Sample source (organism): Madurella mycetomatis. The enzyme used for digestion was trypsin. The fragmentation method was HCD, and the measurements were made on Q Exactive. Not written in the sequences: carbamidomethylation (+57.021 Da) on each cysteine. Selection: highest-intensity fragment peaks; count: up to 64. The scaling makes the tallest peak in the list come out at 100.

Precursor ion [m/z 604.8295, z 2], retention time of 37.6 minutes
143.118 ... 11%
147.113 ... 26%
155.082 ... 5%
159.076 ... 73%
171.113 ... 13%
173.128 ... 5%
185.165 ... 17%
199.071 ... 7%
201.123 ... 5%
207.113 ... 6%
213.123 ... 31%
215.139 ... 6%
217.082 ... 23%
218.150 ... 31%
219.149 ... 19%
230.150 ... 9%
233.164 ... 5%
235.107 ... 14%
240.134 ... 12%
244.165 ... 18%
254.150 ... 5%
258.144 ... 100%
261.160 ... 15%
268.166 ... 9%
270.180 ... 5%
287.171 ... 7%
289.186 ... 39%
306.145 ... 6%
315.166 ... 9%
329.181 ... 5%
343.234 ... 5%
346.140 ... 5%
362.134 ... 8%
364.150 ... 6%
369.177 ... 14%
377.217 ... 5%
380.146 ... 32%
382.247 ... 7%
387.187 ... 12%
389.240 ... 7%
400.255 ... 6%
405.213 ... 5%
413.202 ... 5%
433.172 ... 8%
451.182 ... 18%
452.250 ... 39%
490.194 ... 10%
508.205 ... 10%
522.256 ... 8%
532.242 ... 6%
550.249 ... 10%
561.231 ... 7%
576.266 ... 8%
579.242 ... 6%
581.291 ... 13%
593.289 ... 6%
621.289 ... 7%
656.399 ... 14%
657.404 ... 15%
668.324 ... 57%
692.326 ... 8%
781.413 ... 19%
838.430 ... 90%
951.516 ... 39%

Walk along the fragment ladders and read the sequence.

Precursor m/z 604.8295, charge 2+, neutral mass 1207.644 Da.

y ladder as read from the C-terminus, with water plus a proton (19.018) as the base:
y1 147.113: +128.095 = K
y2 218.150: +71.037 = A
y3 289.186: +71.036 = A
y4 452.250: +163.064 = Y
y5 581.291: +129.041 = E
y6 668.324: +87.033 = S
y7 781.413: +113.089 = L/I
y8 838.430: +57.017 = G
y9 951.516: +113.086 = L/I
From the last y ion to the whole peptide (MH+): 257.14 = possibly A + W, or E + K, or R + T (order not shown)

b series read N-terminus first; origin at a proton (1.007):
b2 159.076: +158.069 = possibly A + S, or G + T (order not shown)
b3 258.144: +99.068 = V

From these steps alone: [158.069]VLGLSEYAAK. L is written for L/I.

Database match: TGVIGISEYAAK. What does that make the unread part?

158.069 = TG (calculated 158.069)
The peptide's calculated mass is 1207.645 Da.

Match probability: 99%
Fragment annotation: 143.12 = internal IG-CO, 147.11 = y(1), 159.08 = b(2), 171.11 = internal IG, 199.07 = internal SE-H2O, 201.12 = y(2)-NH3, 207.11 = internal YA-CO, 217.08 = internal SE, 218.15 = y(2), 230.15 = a(3), 235.11 = internal YA, 240.13 = b(3)-H2O, 258.14 = b(3), 270.18 = internal GVI, 289.19 = y(3), 306.15 = internal YAA, 346.14 = internal EYA-H2O, 362.13 = internal SEY-H2O, 364.15 = internal EYA, 380.15 = internal SEY, 387.19 = internal GISE, 451.18 = internal SEYA, 452.25 = y(4), 581.29 = y(5), 668.32 = y(6), 781.41 = y(7), 838.43 = y(8), 951.52 = y(9)